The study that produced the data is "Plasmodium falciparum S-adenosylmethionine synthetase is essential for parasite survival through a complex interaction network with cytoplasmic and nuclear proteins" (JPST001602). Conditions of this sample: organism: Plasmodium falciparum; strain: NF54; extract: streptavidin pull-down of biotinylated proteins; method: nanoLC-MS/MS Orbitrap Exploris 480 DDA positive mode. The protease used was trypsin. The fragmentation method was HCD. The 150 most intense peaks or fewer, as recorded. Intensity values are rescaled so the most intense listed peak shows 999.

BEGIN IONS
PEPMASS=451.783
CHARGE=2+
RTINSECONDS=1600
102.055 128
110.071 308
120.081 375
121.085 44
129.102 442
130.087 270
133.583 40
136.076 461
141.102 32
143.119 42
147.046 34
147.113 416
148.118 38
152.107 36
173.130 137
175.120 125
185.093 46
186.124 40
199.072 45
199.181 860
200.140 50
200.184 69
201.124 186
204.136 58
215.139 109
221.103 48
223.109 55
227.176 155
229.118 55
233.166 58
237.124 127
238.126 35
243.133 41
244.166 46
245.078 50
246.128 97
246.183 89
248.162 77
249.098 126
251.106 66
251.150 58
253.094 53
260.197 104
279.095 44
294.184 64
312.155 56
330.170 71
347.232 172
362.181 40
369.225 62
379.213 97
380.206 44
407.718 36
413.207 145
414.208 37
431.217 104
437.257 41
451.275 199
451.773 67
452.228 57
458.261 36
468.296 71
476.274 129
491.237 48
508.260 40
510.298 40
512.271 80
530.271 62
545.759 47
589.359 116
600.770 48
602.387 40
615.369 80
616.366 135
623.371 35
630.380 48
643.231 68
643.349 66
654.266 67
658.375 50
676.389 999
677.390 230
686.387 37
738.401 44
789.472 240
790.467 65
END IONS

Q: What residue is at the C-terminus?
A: K (lysine).

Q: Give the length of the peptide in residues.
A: Number of residues: 8.

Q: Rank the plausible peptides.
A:
1) IISLETVK [secure]

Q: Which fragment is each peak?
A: [(102.06, "immonium E"), (129.10, "y1-H2O"), (130.09, "y1-NH3"), (147.11, "y1"), (148.12, "y1+i"), (199.18, "a2"), (200.18, "a2+i"), (227.18, "b2"), (246.18, "y2"), (312.16, "internal-SLE-H2O"), (330.17, "internal-SLE"), (347.23, "y3"), (431.22, "internal-SLET"), (458.26, "y4-H2O"), (476.27, "y4"), (589.36, "y5"), (658.38, "y6-H2O"), (676.39, "y6"), (677.39, "y6+i"), (789.47, "y7")]

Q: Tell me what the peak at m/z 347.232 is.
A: The ion y3 accounts for m/z 347.232: the last 3 residues (TVK), charge 1+.

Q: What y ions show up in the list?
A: y1, y2, y3, y4, y5, y6 and y7.